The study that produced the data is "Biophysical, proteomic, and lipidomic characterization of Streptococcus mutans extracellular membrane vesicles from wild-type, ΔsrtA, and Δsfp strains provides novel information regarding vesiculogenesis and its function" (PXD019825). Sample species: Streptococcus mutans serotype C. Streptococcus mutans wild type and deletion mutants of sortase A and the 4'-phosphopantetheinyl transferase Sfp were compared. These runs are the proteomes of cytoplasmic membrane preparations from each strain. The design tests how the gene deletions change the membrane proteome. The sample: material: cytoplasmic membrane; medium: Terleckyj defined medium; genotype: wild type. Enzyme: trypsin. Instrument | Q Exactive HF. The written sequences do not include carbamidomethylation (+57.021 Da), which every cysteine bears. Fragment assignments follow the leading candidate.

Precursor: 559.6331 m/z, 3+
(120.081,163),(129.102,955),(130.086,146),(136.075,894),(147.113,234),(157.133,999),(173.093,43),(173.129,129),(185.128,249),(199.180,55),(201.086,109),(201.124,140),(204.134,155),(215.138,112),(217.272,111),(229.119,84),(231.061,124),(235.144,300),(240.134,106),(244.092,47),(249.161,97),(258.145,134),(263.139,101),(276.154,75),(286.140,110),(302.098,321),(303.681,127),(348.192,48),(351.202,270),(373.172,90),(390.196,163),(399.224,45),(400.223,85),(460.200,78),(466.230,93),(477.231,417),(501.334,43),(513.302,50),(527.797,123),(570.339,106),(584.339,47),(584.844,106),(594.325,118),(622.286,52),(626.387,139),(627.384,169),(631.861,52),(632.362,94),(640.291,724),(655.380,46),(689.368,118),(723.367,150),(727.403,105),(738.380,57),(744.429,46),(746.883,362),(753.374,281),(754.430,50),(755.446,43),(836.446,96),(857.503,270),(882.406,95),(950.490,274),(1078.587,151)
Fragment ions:
y1 +K: 147.113
y2 +G: 204.134
y3 +F: 351.202
y4 +D: 466.230
y5 +K: 594.325
y6 +E: 723.367
y7 +I: 836.446
y8 +N: 950.490
y9 +K: 1078.587
y11++ +AL: 631.861
y12++ +D: 689.368
y13++ +D: 746.883
b2 +AL: 185.128
b7: 727.403
y1-H2O: 129.102
y1-NH3: 130.086
y13-NH3++: 738.380
a2: 157.133
int. DDA: 302.098
int. EKD: 373.172
immonium F: 120.081
Top hit: ALDDALKNIEKDFGK (confidence 0.99)
Modifications: none | Molecular formula: C74H121N19O25 | Calculated mass: 1675.8781 Da | Intensity explained: 45% | Bonds covered: 12 of 14 | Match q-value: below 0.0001 | Source protein: Protein RecA (recA, P27624)
Likely co-fragmented peptide: KVGDLIQKGDLLAEIYSNEK [z=4] - y2 276.154, y3 390.196, y4 477.231, b5 513.302, b6 626.387, y5 640.291, y6 753.374